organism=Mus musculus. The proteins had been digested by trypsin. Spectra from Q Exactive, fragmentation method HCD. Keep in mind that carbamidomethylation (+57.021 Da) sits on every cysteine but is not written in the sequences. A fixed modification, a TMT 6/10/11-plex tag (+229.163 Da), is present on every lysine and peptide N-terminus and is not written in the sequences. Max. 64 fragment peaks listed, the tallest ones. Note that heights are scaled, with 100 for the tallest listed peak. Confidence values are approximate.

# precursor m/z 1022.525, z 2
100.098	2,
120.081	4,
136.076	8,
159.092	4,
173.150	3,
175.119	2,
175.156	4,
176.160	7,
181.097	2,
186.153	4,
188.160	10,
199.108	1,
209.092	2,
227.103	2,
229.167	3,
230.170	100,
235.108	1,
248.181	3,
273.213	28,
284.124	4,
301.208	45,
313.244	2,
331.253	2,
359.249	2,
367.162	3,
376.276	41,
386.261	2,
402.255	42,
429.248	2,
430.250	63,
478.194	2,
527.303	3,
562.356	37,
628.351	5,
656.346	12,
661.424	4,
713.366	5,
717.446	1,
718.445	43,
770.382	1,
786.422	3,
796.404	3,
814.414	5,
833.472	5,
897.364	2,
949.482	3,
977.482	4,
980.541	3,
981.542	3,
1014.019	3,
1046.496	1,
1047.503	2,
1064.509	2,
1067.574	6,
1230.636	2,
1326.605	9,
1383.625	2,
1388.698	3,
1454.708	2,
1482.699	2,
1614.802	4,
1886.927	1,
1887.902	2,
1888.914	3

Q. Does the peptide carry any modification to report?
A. Nope.

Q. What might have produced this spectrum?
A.
1. AEPEGTYSFDGVWK, probability 0.99

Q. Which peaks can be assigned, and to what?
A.
ion	m/z
intact tag	230.170
b2	430.250
b1	301.208
y4	718.445
a2	402.255
y1	376.276
y2	562.356
a1	273.213
b4	656.346
b10	1326.605
immonium Y	136.076
y7	1067.574
y5	833.472
a4	628.351
b5	713.366
b6	814.414
y3	661.424
immonium W	159.092
y12	1614.802
immonium F	120.081
internal PEG	284.124
b7	977.482
a6	786.422
b3	527.303
parent-NH3^2	1014.019
a7	949.482
y10	1388.698
y6 13C	981.542
y6	980.541
b6-H2O	796.404
internal EP	227.103
b12	1482.699
b11	1383.625
b8	1064.509
internal EP-H2O	209.092
y8	1230.636
a12	1454.708
y1-NH3	359.249
internal SF	235.108
internal EP-CO	199.108
b8-H2O	1046.496

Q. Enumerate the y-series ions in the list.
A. y1, y2, y3, y4, y5, y6, y7, y8, y10 and y12.